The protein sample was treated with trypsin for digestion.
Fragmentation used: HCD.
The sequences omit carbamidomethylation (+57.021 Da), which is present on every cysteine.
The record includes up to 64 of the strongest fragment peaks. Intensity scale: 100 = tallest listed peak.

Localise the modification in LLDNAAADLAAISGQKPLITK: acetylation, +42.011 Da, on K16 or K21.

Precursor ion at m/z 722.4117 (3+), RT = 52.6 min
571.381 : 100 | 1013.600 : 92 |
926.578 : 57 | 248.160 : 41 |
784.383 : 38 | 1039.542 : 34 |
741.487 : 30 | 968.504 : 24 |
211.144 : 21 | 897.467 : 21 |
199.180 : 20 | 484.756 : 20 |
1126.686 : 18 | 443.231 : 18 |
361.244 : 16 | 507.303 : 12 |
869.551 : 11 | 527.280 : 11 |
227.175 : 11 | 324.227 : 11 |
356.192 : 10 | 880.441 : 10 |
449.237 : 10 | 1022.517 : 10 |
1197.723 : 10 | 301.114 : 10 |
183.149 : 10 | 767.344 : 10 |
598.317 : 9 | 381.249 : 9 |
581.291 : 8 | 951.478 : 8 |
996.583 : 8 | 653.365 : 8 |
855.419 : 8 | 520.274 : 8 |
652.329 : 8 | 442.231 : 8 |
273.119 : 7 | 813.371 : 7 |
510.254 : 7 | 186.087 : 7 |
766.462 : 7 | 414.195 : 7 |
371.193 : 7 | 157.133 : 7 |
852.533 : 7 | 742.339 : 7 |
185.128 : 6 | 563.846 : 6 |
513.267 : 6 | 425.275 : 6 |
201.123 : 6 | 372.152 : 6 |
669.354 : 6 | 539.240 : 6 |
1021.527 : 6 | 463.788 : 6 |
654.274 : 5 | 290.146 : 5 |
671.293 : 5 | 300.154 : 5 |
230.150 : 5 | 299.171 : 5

Placement on K16 fits y2 at 248.160, y3 at 361.244 and y5 at 571.381; placement on K21 does not. The site is K16, that is, LLDNAAADLAAISGQK(ac)PLITK.

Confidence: 90%
Annotation:
m/z 248.16: y2
m/z 361.24: y3
m/z 571.38: y5
m/z 741.49: y6
m/z 869.55: y7
m/z 463.79: y8^2
m/z 1013.60: y9
m/z 507.30: y9^2
m/z 1126.69: y10
m/z 563.85: y10^2
m/z 1197.72: y11
m/z 227.18: b2
m/z 527.28: b5
m/z 598.32: b6
m/z 669.35: b7
m/z 784.38: b8
m/z 897.47: b9
m/z 968.50: b10
m/z 1039.54: b11
m/z 230.15: y2-H2O
m/z 510.25: b5-NH3
m/z 581.29: b6-NH3
m/z 652.33: b7-NH3
m/z 880.44: b9-NH3
m/z 951.48: b10-NH3
m/z 1021.53: b11-H2O
m/z 1022.52: b11-NH3
m/z 199.18: a2
m/z 157.13: internal LA-CO
m/z 183.15: internal PL-CO
m/z 185.13: internal LA
m/z 186.09: internal NA
m/z 201.12: internal IS
m/z 211.14: internal PL
m/z 273.12: internal SGQ
m/z 299.17: internal QK(ac)
m/z 300.15: internal ADL
m/z 301.11: internal DNA
m/z 324.23: internal PLI
m/z 356.19: internal GQK(ac)
m/z 371.19: internal AADL
m/z 372.15: internal DNAA
m/z 381.25: internal K(ac)PL
m/z 414.20: internal LDNA
m/z 425.28: internal PLIT